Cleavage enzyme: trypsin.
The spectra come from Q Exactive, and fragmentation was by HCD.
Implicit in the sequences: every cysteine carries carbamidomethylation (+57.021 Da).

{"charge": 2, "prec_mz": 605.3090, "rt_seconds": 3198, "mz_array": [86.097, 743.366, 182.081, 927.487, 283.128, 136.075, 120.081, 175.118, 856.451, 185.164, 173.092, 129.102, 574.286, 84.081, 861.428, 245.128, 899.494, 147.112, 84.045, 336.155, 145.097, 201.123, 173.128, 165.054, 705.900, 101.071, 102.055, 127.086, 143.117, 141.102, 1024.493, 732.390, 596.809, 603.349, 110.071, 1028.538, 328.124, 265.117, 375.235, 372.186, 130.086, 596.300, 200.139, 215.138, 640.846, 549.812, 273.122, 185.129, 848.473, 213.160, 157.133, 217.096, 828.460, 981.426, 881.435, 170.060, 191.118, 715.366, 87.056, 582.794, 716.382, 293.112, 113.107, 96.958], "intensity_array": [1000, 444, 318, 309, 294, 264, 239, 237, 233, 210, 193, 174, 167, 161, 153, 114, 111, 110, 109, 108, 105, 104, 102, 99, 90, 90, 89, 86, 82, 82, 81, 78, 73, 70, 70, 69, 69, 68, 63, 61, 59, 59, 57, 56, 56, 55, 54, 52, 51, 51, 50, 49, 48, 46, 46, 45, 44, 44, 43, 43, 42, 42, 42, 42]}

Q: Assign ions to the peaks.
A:
182.081: y1
283.128: y2
743.366: b6
372.186: b6^2
856.451: b7
927.487: b8
1028.538: b9
265.117: y2-H2O
336.155: y3-H2O
715.366: a6
828.460: a7
899.494: a8
145.097: int AT-CO
157.133: int IA-CO
173.092: int AT
185.129: int IA
84.045: E-H2O immonium
86.097: L/I immonium
87.056: N immonium
102.055: E immonium
136.075: Y immonium

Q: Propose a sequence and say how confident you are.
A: {"TRLENEIATY": 0.99}

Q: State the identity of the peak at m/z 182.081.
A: m/z: 182.081 | Ion: y1 | Description: the last residue (Y), charge 1+

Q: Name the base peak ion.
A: Peak m/z 86.097 -> L/I immonium: the immonium ion of leucine or isoleucine.

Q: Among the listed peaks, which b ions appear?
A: b6, b7, b8 and b9.